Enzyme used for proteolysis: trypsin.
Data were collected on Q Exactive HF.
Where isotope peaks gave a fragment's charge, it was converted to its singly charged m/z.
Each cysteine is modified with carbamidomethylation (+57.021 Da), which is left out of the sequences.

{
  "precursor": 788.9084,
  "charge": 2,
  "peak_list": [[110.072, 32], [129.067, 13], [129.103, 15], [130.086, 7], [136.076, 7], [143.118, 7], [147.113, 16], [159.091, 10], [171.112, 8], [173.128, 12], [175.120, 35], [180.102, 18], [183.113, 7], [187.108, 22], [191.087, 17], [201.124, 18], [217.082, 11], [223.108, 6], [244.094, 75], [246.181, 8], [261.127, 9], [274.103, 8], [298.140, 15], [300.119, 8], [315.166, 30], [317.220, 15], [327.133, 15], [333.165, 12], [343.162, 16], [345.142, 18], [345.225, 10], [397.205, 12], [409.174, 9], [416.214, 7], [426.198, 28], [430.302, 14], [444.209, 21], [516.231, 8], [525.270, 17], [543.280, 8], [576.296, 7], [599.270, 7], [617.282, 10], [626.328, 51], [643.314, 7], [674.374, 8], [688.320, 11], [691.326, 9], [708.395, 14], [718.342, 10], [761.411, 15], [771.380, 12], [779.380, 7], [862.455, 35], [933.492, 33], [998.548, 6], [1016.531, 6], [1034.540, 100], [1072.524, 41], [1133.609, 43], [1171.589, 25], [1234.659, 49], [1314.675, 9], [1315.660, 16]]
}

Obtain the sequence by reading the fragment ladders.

The precursor's neutral mass is 1575.802 Da, given m/z 788.9084 and charge 2+.

y series from the C-terminal end, starting value H2O + H+ (19.018):
y1 147.113: +128.095 = K
y2 246.181: +99.068 = V
y3 317.220: +71.039 = A
y4 430.302: +113.082 = L/I
y6 674.374: +244.072 = a mass that would fit D + E, or M(+15.99) + P
y7 761.411: +87.037 = S
y8 862.455: +101.044 = T
y9 933.492: +71.037 = A
y10 1034.540: +101.048 = T
y11 1133.609: +99.069 = V
y12 1234.659: +101.050 = T
The whole peptide (MH+) lies 342.15 above the last y ion, matching an unassigned stretch

Reading the b ions from the N-terminus, with a proton (1.007) as the start:
b? 129.067: +128.060 = a mass that would fit Q, or A + G
b? 244.094: +115.027 = D
b? 343.162: +99.068 = V
b? 444.209: +101.047 = T
b? 543.280: +99.071 = V

What the steps support is <gap 128.060>DVTVTATS<gap 244.072>LAVK; they leave the rest open. Each L may be isoleucine.

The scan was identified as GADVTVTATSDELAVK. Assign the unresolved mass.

128.060 = GA (calculated 128.059)
244.072 = DE (calculated 244.070)
Total: 1575.799 Da calculated, 1575.802 Da from the precursor.

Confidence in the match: 0.99
Ion assignments: 129.067: b2; 129.103: y1-H2O; 130.086: y1-NH3; 143.118: internal AV-CO; 147.113: y1; 171.112: internal AV; 173.128: internal VT-CO; 183.113: internal VT-H2O; 201.124: internal VT; 244.094: b3; 246.181: y2; 315.166: a4; 317.220: y3; 343.162: b4; 416.214: a5; 426.198: b5-H2O; 430.302: y4; 444.209: b5; 525.270: b6-H2O; 543.280: b6; 674.374: y6; 761.411: y7; 862.455: y8; 933.492: y9; 1016.531: y10-H2O; 1034.540: y10; 1133.609: y11; 1234.659: y12